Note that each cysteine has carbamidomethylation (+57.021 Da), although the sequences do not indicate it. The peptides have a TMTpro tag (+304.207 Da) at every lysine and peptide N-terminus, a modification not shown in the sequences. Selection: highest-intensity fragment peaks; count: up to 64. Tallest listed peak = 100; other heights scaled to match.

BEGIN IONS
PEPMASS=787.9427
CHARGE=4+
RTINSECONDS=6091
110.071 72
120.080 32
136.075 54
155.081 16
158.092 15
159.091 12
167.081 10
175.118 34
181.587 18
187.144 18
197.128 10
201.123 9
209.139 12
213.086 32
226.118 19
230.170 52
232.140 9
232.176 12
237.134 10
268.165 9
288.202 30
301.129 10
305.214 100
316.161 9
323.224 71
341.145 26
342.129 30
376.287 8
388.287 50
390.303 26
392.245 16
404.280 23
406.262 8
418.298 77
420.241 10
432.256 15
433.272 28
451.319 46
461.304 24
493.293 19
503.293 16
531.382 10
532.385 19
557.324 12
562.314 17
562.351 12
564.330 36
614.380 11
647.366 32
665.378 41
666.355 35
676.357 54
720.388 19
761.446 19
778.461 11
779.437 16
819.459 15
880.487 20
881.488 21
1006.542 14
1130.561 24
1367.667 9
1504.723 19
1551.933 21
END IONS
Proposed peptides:
#1 STATINNIKPGADYTITLYAVTGR - high
PTMs: only the fixed ones
Calculated monoisotopic mass: 3147.7425 Da
Error: -0.3 ppm
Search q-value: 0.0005
Taxon: Mus musculus
Residues the ladder does not order: I8-K9, P10-I16, V21-T22
Marked peaks:
m/z 136.075: immonium Y
m/z 158.092: y(1)-NH3
m/z 175.118: y(1)
m/z 226.118: internal PGA
m/z 232.140: y(2)
m/z 305.214: whole tag
m/z 316.161: y(3)-NH3
m/z 341.145: internal PGAD
m/z 392.245: b(1)
m/z 432.256: y(4)
m/z 493.293: b(2)
m/z 503.293: y(5)
m/z 564.330: b(3)
m/z 647.366: b(4)-H2O
m/z 665.378: b(4)
m/z 666.355: y(6)
m/z 778.461: b(5)
m/z 779.437: y(7)
m/z 880.487: y(8)
m/z 881.488: y(8) 13C
m/z 1006.542: b(7)
m/z 1551.933: b(9)

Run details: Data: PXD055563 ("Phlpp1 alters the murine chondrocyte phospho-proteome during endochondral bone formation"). Sample source (organism): Mus musculus. Sample details: material: chondrocytes; extract: total protein (unenriched); fraction: 03. Enzyme: trypsin. The mass spectrometer was Orbitrap Fusion Lumos.